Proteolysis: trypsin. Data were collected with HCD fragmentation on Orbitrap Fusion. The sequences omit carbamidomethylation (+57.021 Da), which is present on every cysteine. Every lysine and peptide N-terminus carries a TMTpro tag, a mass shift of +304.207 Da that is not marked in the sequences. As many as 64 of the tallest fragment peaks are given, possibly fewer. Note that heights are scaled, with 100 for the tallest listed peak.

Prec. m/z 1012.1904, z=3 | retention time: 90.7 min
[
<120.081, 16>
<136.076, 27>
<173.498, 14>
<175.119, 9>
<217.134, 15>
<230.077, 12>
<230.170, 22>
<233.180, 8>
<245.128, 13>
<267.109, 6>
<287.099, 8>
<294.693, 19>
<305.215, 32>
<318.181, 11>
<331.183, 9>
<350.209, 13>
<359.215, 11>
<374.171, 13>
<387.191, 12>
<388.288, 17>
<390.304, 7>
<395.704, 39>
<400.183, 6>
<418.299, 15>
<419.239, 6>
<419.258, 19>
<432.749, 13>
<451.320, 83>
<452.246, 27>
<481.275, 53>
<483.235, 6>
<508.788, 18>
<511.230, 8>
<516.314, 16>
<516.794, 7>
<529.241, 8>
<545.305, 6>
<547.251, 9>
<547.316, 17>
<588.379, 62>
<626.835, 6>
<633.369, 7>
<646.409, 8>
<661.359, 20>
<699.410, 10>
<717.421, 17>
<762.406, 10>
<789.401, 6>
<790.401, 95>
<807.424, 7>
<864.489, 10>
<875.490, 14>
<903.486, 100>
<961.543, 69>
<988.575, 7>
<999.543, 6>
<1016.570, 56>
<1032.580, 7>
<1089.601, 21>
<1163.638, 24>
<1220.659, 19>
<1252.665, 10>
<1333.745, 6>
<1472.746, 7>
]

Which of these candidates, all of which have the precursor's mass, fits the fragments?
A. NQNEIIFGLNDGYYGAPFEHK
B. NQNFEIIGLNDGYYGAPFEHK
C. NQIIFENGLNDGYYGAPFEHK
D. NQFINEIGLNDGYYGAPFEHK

Option A. Tally of matched b and y ions: 25 for A, 22 for B, 21 for C and 21 for D.

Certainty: confident
Peak assignments:
120.08 immonium F
136.08 immonium Y
217.13 int. PF-CO
230.08 int. ND
245.13 int. PF
267.11 int. EH
287.10 int. NDG
294.69 y2^2+
305.22 whole tag
318.18 int. IFG
350.21 y3-H2O^2+
359.22 y3^2+
374.17 int. PFE
400.18 int. GLND
419.26 b1
432.75 y4^2+
451.32 y1
481.28 y5^2+
511.23 int. PFEH
516.79 y6^2+
545.31 y7^2+
547.32 b2
588.38 y2
626.84 y8^2+
633.37 a3
661.36 b3
699.41 y3-H2O
717.42 y3
762.41 a4
790.40 b4
864.49 y4
875.49 a5
903.49 b5
961.54 y5
988.58 a6
999.54 b6-NH3
1016.57 b6
1032.58 y6
1089.60 y7
1163.64 b7
1220.66 b8
1252.67 y8
1333.75 b9
1472.75 y10